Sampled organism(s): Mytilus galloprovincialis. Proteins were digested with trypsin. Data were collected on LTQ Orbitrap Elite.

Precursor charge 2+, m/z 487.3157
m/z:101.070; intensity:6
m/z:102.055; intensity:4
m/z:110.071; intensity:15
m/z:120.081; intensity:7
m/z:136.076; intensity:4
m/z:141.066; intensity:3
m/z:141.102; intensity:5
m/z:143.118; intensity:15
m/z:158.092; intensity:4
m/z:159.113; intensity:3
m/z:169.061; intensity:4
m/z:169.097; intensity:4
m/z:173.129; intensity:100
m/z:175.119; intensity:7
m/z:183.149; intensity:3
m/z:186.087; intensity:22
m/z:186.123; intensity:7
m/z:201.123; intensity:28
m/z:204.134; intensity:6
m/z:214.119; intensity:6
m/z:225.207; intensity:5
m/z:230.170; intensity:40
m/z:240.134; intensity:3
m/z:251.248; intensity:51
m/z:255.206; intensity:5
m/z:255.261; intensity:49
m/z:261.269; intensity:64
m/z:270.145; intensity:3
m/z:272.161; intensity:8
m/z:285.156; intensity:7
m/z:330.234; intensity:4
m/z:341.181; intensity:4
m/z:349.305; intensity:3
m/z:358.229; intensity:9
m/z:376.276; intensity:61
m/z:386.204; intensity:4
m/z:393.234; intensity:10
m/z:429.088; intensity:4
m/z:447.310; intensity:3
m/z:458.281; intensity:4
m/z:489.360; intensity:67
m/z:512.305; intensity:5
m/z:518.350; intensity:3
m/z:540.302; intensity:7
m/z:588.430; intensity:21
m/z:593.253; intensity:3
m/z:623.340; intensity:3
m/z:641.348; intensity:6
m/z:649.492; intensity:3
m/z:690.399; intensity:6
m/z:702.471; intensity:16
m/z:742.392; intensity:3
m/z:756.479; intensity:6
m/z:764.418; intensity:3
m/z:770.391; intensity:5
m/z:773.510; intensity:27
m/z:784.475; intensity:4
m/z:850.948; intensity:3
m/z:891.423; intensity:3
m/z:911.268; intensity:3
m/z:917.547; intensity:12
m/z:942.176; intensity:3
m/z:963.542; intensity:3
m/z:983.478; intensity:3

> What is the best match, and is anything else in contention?
TVANVIK[+229.1629]
Confidence in the match: 98%

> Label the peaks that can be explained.
158.09 is int(AN-CO), 173.13 is a2+, 186.09 is int(AN), 186.12 is int(NV-CO), 201.12 is b2+, 214.12 is int(NV), 230.17 is whole tag, 272.16 is b3+, 285.16 is int(VAN), 376.28 is y1+, 386.20 is b4+, 489.36 is y2+, 588.43 is y3+, 702.47 is y4+, 756.48 is y5-NH3+, 773.51 is y5+

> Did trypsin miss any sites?
Zero missed sites.

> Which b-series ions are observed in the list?
b2, b3 and b4.

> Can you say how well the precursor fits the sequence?
By calculation the m/z is 487.3158, which means an error of -0.2 ppm.